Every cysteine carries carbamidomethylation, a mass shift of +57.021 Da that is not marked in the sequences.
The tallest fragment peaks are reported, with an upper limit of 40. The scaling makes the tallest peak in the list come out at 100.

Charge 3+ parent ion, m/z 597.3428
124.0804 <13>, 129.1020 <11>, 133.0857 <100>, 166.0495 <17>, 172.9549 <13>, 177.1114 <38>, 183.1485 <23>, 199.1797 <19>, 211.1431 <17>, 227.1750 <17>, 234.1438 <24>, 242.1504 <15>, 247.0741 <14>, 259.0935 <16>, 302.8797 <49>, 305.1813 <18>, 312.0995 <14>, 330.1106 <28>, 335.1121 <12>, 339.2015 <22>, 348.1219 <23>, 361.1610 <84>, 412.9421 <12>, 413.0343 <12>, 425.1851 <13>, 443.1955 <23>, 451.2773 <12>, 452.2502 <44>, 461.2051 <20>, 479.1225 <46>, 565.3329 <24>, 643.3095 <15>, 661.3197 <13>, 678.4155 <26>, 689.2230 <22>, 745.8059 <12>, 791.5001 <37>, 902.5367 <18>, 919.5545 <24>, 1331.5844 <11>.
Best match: [+42.0106]-GM[+15.9949]TLVTPLQLLLFASK, probability 90%
Elemental formula: C83H140N18O23S | Explained intensity: 41% | Bond coverage: 11 of 15 | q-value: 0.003 | From protein: ATP-dependent RNA helicase A (Dhx9, O70133) | Location: 1060-1075 | Species: Mus musculus | Measured neutral mass: 1789.007 Da | Order not fixed by the main ion series: G1-M2, V5-T6, P7-L8, S15-K16
Fragment matches:
  129.10 y1-H2O
  234.14 y2
  247.07 b2
  305.18 y3
  330.11 b3-H2O
  339.20 internal PLQ
  348.12 b3
  443.20 b4-H2O
  451.28 y8-H2O++
  452.25 y4
  461.21 b4
  565.33 y5
  643.31 b6-H2O
  661.32 b6
  678.42 y6
  791.50 y7
  902.54 y8-NH3
  919.55 y8

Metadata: Organism(s): Mus musculus. Sample conditions: treatment: anti-MCCA antibody pull-down. Protease: trypsin. Spectra were acquired by HCD fragmentation; the instrument was Q Exactive.